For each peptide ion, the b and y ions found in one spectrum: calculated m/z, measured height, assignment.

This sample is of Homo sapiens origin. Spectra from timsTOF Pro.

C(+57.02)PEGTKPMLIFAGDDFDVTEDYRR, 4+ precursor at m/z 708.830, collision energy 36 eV
337.152 16 b6++
369.680 22 y5++
387.133 35 b3+
420.204 78 y6++
444.155 31 b4+
469.738 88 y7++
494.283 20 y3+
507.741 50 b9++
527.252 41 y8++
545.202 17 b5+
564.283 50 b10++
600.786 30 y9++
609.310 9 y4+
658.299 25 y10++
673.297 43 b6+
673.336 47 b12++
715.813 47 y11++
738.353 9 y5+
744.323 98 y12++
770.350 26 b7+
779.842 64 y13++
839.401 51 y6+
853.376 100 y14++
901.391 9 b8+
909.918 22 y15++
938.469 36 y7+
947.921 9 b17++
966.460 96 y16++
997.455 29 b18++
1014.475 44 b9+
1053.496 19 y8+
1080.507 53 y18++
1144.554 8 y19++
1195.078 9 y20++
1274.627 47 b11+
1345.664 8 b12+

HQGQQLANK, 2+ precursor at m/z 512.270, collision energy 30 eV
323.146 35 b3+
332.193 53 y3+
445.277 29 y4+
451.205 76 b4+
573.336 13 y5+
579.263 100 b5+
692.347 84 b6+
758.416 69 y7+
763.385 93 b7+
877.427 91 b8+
886.474 63 y8+

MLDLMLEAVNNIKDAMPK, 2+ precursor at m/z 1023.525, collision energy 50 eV
244.166 100 y2+
360.159 57 b3+
446.243 77 y4+
473.243 64 b4+
561.270 66 y5+
604.283 49 b5+
689.365 80 y6+
717.367 14 b6+
802.449 12 y7+
846.410 49 b7+
916.492 26 y8+
917.447 26 b8+
1016.516 13 b9+
1030.535 12 y9+
1129.603 12 y10+
1200.641 12 y11+
1329.683 42 y12+

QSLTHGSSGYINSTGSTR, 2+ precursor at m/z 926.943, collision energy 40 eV
329.182 12 b3+
363.199 54 y3+
420.220 30 y4+
430.230 39 b4+
521.268 54 y5+
567.289 50 b5+
608.300 40 y6+
624.310 100 b6+
711.342 36 b7+
722.343 63 y7+
798.374 40 b8+
835.427 76 y8+
1018.459 37 b10+
1055.512 41 y10+
1131.543 10 b11+
1142.544 10 y11+
1229.576 24 y12+
1286.597 38 y13+
1423.656 60 y14+

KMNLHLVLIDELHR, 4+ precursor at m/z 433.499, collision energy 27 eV
312.178 54 y2+
312.668 44 b5++
335.169 65 y5++
369.210 42 b6++
374.186 38 b3+
418.744 51 b7++
425.262 33 y3+
487.270 100 b4+
554.305 47 y4+
554.330 42 y9++
624.329 28 b5+
669.331 26 y5+
736.423 8 y12++
737.413 31 b6+
782.416 24 y6+
836.481 49 b7+
895.500 34 y7+